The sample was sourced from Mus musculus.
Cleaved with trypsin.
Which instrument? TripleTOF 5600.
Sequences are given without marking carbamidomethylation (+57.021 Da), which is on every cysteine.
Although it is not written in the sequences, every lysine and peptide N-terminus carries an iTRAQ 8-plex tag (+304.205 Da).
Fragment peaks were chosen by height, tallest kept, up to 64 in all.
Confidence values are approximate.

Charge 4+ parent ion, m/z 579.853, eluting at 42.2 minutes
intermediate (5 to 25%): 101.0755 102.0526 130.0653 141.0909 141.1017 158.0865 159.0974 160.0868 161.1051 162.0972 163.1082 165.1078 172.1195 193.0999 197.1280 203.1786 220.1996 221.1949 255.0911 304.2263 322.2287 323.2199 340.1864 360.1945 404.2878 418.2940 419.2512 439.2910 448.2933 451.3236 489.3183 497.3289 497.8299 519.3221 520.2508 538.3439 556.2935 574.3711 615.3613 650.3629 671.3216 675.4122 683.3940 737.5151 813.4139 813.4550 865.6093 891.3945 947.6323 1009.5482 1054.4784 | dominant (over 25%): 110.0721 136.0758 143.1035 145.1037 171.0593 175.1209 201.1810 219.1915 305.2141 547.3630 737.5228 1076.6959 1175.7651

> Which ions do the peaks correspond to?
mz,ion
175.1209,y1+ +R
650.3629,y5+
1009.5482,y8+ +PVY
737.5151,b1+ +K
448.2933,b3++ +AS
497.8299,b4++ +V
547.3630,b5++ +V
520.2508,y4-NH3+
439.2910,b3-H2O++
489.3183,b4-NH3++
1076.6959,b5-NH3+
360.1945,internal PVY
136.0758,Y immonium
305.2141,intact tag

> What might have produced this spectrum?
KASVVTLPVYLNFTR
Probability correct: 0.99
Other possibilities: n/a